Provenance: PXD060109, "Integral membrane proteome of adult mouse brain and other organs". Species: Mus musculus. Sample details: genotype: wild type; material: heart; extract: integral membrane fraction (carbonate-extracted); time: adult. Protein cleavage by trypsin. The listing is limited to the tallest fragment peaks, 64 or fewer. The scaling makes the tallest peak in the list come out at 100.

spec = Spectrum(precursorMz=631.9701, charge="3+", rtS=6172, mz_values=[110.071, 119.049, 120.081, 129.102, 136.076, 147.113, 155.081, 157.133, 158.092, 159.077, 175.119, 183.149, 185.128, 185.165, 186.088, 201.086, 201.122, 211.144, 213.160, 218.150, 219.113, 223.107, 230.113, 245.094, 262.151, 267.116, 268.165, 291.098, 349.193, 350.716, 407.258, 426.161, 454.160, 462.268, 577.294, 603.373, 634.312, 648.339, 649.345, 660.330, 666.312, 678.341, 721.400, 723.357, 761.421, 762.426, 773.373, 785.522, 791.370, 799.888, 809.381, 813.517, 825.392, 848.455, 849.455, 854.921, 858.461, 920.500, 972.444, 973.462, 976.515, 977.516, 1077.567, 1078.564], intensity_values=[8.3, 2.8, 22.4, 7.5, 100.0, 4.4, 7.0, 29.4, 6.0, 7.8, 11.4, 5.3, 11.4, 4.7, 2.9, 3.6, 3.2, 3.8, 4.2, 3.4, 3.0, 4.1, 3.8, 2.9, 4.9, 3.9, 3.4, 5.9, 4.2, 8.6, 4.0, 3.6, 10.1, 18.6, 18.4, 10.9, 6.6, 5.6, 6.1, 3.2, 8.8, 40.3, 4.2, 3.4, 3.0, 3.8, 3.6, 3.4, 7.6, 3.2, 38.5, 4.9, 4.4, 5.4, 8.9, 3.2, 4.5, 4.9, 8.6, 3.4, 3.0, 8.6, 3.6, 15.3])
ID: no peptide assigned
Neutral mass: 1892.888 Da